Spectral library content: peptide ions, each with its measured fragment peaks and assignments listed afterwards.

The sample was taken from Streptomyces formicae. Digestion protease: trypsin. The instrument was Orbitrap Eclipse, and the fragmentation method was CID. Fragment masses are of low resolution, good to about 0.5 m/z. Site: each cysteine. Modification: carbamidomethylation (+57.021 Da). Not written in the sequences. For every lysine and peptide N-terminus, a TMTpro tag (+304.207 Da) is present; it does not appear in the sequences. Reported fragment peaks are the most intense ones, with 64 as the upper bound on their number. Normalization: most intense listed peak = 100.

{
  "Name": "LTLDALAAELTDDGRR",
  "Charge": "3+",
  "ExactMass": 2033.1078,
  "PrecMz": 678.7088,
  "peakList": [[194.57, 6, "y3^2+"], [252.19, 17, "y4^2+"], [388.23, 12, "y3"], [404.28, 5], [409.71, 11, "b5^2+"], [416.68, 11, "y7^2+"], [451.36, 6], [466.29, 18, "b6^2+"], [485.23, 5, "y4-H2O"], [501.79, 19, "b7^2+"], [503.24, 7, "y4"], [517.27, 7], [537.34, 9, "b8^2+"], [564.40, 21], [565.38, 6], [601.35, 6, "y5-NH3"], [618.27, 6, "y5"], [627.97, 39], [634.39, 11], [643.44, 7], [644.35, 35, "y12^2+"], [644.88, 12], [658.24, 13, "b10^2+"], [664.21, 28], [700.97, 17], [701.57, 6], [702.27, 9, "y6-NH3 or y13^2+"], [735.81, 28], [736.29, 14], [747.45, 26, "b4"], [780.48, 16], [781.44, 5], [815.38, 9, "y7-NH3 or b13-H2O^2+"], [815.92, 8], [817.49, 8], [817.86, 6], [818.46, 26, "b5"], [902.99, 18], [903.56, 7, "a6"], [928.43, 10], [928.89, 8], [929.39, 7], [930.40, 31, "b15^2+"], [930.93, 19], [931.54, 21], [936.98, 18], [937.51, 100], [938.03, 63], [938.48, 37], [938.99, 90], [939.46, 88], [939.97, 97], [940.49, 98], [941.00, 27], [952.38, 7], [953.47, 8], [954.47, 7], [1002.60, 7, "b7"], [1015.39, 7, "y9-NH3"], [1073.63, 6, "b8"], [1086.51, 5, "y10-NH3"], [1202.66, 8, "b9"], [1531.86, 14, "b12"], [1646.79, 11, "b13"]]
}
Assignment confidence: 99%

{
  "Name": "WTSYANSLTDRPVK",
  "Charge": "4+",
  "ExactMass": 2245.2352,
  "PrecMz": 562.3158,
  "peakList": [[331.17, 5], [401.21, 7], [401.68, 6], [412.69, 31], [413.23, 10], [421.68, 14], [422.27, 5], [439.20, 6], [439.61, 11], [445.39, 18, "y9^3+"], [451.33, 7, "y1"], [457.14, 41], [457.63, 14], [459.80, 24, "y5^2+"], [460.32, 10], [463.07, 18], [468.83, 5], [469.35, 9], [491.20, 6, "b1"], [510.27, 97, "y6^2+"], [510.79, 56], [511.36, 12], [514.16, 6], [517.64, 14], [523.33, 11], [533.94, 7], [534.45, 5], [546.69, 9], [547.27, 5], [548.76, 17], [549.30, 33], [553.61, 100], [566.78, 7], [567.29, 9, "y7^2+"], [592.33, 5, "b2"], [601.36, 8], [605.26, 30], [605.86, 24], [606.43, 6], [610.37, 26, "y8^2+"], [610.88, 9], [614.27, 11, "b8^2+"], [614.82, 8], [658.40, 19], [659.04, 39], [661.38, 14, "b3-H2O"], [664.86, 9, "b9^2+"], [665.31, 9], [667.38, 30, "y9^2+"], [667.85, 25], [668.32, 7], [679.35, 17, "b3"], [693.86, 12], [694.39, 21], [694.96, 7], [702.85, 11], [703.29, 16, "y10^2+"], [744.37, 11], [775.39, 5], [776.37, 5], [842.41, 22, "b4"], [843.42, 8, "b4 isotope"], [913.43, 15, "b5"], [914.46, 8, "b5 isotope"]]
}
Assignment confidence: 99%

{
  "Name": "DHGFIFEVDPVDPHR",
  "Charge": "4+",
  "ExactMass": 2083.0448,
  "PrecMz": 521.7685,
  "peakList": [[169.08, 3], [175.09, 2, "y1"], [197.16, 3], [205.06, 6], [215.08, 2], [262.57, 2], [279.12, 2], [312.18, 11, "y2"], [360.65, 78, "y6^2+"], [361.18, 30], [361.68, 3], [381.20, 6], [409.24, 50, "y3"], [410.19, 10, "y3 isotope"], [417.58, 3], [418.19, 11, "y7^2+"], [418.74, 6], [427.18, 2], [437.73, 11, "b5^2+"], [438.21, 4], [451.36, 3], [455.45, 3], [467.68, 3], [486.89, 2], [488.10, 21], [491.17, 2], [504.28, 3], [506.22, 2], [507.52, 2], [510.76, 2], [511.28, 7], [511.87, 7], [512.81, 3], [513.24, 3], [575.34, 2], [575.79, 35, "b7^2+"], [576.30, 17], [576.81, 5], [605.77, 7], [606.40, 5], [616.37, 2], [623.35, 4, "y5"], [624.35, 2, "y5 isotope"], [625.32, 19, "b8^2+"], [625.96, 12], [637.40, 3], [662.31, 3], [662.86, 2], [673.85, 9, "b9-H2O^2+"], [674.38, 7], [674.91, 3], [682.31, 2], [682.85, 100, "b9^2+"], [683.34, 77], [683.91, 20], [720.38, 17, "y6"], [721.37, 7, "y6 isotope"], [731.39, 6], [731.85, 5], [780.92, 3], [835.40, 3, "y7"], [838.44, 6], [838.92, 5], [839.48, 4]]
}
Assignment confidence: 99%

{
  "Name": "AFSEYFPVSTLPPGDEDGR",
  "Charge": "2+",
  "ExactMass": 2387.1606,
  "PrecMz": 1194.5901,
  "peakList": [[376.25, 4, "b1"], [476.21, 8, "y4"], [523.32, 5, "b2"], [610.27, 4, "b3"], [648.27, 6, "y6"], [739.37, 14, "b4"], [740.35, 3, "b4 isotope"], [745.29, 8, "y7"], [782.24, 4], [824.35, 10, "y8-H2O"], [825.32, 4], [842.34, 100, "y8"], [843.35, 17, "y8 isotope"], [874.25, 2], [874.61, 2], [902.43, 26, "b5"], [903.41, 6, "b5 isotope"], [955.43, 10, "y9"], [956.39, 2, "y9 isotope"], [1021.48, 10, "a6"], [1048.49, 3], [1049.53, 66, "b6"], [1050.51, 16, "b6 isotope"], [1056.50, 7, "y10"], [1073.56, 2], [1143.51, 16, "y11"], [1144.53, 5, "y11 isotope"], [1146.46, 3, "b7"], [1172.49, 3], [1176.49, 5], [1177.02, 2], [1242.64, 2, "y12"], [1245.65, 16, "b8"], [1246.56, 4, "b8 isotope"], [1314.60, 2, "b9-H2O"], [1321.54, 3, "y13-H2O"], [1332.65, 7, "b9"], [1333.60, 2, "b9 isotope"], [1339.63, 65, "y13"], [1340.60, 23, "y13 isotope"], [1341.49, 2], [1397.61, 2], [1415.67, 15, "b10-H2O"], [1416.64, 3, "b10-H2O isotope"], [1433.70, 9, "b10"], [1434.69, 3, "b10 isotope"], [1486.73, 19, "y14"], [1487.65, 9, "y14 isotope"], [1502.73, 4], [1510.78, 2], [1518.76, 3, "a11"], [1528.74, 46, "b11-H2O"], [1529.77, 16, "b11-H2O isotope"], [1546.78, 53, "b11"], [1547.74, 15, "b11 isotope"], [1643.83, 2, "b12"], [1649.72, 13, "y15"], [1650.72, 4, "y15 isotope"], [1778.78, 4, "y16"], [1779.74, 2, "y16 isotope"], [1865.81, 7, "y17"], [1866.75, 4, "y17 isotope"], [1912.89, 5, "b15"], [1913.79, 2, "b15 isotope"]]
}
Assignment confidence: 99%

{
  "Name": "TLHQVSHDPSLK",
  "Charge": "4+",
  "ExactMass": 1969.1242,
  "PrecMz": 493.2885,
  "peakList": [[246.18, 5], [328.72, 14], [365.71, 15], [374.29, 5], [374.74, 82, "y4^2+"], [375.27, 18], [392.69, 15, "b4^2+"], [408.29, 54, "b8^3+"], [415.26, 32], [415.83, 7], [432.62, 16], [440.60, 11], [442.23, 6], [443.34, 11], [450.33, 5], [451.32, 70, "y1"], [452.35, 12, "y1 isotope"], [458.28, 40], [460.14, 8], [460.54, 6], [463.61, 51], [464.04, 20], [469.69, 84, "b10^3+"], [478.79, 9], [484.36, 28], [484.76, 13, "y10^3+"], [501.20, 7], [501.60, 5], [507.32, 7], [519.37, 12, "b2"], [522.31, 5], [544.41, 7, "y7^2+"], [545.22, 8], [554.30, 11, "b7^2+"], [564.38, 30, "y2"], [593.27, 10], [593.66, 7], [593.99, 6, "y8^2+"], [603.33, 9], [604.01, 5], [605.55, 6], [611.29, 7], [611.74, 100, "b8^2+"], [612.27, 49], [616.81, 13], [617.36, 5], [649.30, 33], [650.08, 6], [651.39, 10, "y3"], [656.38, 5, "b3"], [657.78, 16, "y9^2+"], [658.41, 10], [694.86, 19, "b10-H2O^2+"], [695.32, 16], [703.87, 24, "b10^2+"], [704.42, 14], [748.43, 15, "y4"], [811.47, 6], [825.43, 6], [827.52, 5], [828.40, 13], [829.41, 9], [830.48, 7], [831.43, 5]]
}
Assignment confidence: 99%